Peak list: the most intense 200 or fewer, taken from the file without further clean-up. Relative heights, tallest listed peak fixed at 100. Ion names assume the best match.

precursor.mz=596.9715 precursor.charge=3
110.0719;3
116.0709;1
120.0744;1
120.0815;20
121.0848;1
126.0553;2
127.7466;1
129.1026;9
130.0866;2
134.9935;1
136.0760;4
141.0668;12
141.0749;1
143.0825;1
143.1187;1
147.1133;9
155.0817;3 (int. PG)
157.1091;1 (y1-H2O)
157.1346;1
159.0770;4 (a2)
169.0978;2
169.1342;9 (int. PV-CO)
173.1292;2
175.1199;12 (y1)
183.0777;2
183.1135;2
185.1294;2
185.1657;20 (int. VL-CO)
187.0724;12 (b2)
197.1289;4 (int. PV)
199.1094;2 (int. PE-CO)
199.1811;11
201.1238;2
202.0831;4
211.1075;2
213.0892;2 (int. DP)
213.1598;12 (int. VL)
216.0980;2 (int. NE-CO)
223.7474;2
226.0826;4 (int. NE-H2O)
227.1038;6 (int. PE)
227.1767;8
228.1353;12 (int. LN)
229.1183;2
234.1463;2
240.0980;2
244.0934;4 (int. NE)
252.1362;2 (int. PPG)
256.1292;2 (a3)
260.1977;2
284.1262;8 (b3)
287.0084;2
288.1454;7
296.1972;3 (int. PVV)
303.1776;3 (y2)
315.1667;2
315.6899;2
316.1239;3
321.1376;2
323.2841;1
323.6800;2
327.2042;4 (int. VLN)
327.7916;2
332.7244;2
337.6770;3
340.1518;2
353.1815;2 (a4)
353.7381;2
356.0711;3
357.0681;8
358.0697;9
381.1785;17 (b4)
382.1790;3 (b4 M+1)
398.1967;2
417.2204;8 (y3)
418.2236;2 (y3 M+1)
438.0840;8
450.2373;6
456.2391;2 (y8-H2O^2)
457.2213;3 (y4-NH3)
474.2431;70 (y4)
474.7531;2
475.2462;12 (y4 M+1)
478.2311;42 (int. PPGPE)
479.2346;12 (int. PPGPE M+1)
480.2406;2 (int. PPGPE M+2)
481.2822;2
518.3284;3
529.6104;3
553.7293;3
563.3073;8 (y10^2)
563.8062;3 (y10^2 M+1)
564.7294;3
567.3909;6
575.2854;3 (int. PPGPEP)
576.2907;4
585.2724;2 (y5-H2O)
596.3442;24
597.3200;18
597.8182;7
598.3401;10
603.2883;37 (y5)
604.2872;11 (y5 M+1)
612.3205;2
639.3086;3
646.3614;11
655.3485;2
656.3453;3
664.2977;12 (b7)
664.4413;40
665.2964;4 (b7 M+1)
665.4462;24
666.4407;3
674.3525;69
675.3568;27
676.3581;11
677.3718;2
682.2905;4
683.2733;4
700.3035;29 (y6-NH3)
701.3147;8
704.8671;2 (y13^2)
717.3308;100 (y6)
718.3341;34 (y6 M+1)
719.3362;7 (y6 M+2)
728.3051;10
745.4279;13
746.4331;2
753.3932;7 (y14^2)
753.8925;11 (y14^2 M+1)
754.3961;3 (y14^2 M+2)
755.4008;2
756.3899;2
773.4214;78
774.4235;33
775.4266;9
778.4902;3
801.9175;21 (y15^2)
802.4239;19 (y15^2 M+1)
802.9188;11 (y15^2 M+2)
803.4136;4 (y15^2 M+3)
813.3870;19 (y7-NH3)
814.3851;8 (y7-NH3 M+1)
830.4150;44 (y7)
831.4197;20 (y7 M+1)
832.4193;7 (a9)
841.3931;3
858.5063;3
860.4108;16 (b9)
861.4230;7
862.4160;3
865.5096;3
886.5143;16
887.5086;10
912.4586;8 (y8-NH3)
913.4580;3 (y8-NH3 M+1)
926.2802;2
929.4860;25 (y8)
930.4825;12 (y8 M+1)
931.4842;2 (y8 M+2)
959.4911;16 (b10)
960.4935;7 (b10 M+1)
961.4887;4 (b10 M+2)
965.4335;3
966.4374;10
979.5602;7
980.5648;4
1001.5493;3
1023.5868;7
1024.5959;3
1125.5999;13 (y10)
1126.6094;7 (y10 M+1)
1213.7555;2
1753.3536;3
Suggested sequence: ADPPGPEPVVLNEGNQR
Estimated confidence: 99%
PTMs: none; Theoretical neutral mass: 1787.8802 Da; Intensity explained: 54%; Taxon: Homo sapiens; Residues the ladder does not order: A1-D2, G5-E7, P8-V9

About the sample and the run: The sample is from Homo sapiens. Ions fragmented via HCD.